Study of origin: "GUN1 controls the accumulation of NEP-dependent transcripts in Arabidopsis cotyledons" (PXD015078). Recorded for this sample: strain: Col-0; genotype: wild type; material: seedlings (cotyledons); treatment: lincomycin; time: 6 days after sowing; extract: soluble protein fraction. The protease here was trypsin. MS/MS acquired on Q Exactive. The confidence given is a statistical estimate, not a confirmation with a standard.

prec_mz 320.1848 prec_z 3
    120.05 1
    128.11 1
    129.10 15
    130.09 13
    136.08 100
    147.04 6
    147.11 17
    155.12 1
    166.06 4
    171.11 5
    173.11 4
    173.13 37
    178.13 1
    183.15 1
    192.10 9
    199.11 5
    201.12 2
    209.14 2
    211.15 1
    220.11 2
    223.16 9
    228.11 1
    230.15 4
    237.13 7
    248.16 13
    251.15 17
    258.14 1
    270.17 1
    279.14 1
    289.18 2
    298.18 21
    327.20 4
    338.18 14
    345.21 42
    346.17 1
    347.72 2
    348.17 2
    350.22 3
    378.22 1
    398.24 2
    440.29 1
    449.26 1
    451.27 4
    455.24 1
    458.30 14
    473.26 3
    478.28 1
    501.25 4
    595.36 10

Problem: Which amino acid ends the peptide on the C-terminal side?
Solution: K = lysine.

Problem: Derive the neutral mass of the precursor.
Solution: First m/z − 1.00728, then × 3: 957.533 Da.

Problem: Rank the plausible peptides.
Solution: YTVHLPTK, confident

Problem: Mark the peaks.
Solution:
147.11 y1
248.16 y2
345.21 y3
173.11 y3++
458.30 y4
595.36 y5
298.18 y5++
347.72 y6++
398.24 y7++
501.25 b4
129.10 y1-H2O
130.09 y1-NH3
230.15 y2-H2O
327.20 y3-H2O
440.29 y4-H2O
289.18 y5-H2O++
346.17 b3-H2O
473.26 a4
171.11 internal-PT-CO
173.13 internal-TV-CO
183.15 internal-LP-CO
199.11 internal-PT
201.12 internal-TV
211.15 internal-LP
223.16 internal-HL-CO
251.15 internal-HL
338.18 internal-TVH
350.22 internal-VHL
449.26 internal-HLPT
451.27 internal-TVHL
136.08 imm. Y

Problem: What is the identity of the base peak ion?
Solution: It is imm. Y at m/z 136.08: the immonium ion of tyrosine.

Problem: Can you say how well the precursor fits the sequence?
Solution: We calculate m/z 320.1834, so the error is +4.4 ppm.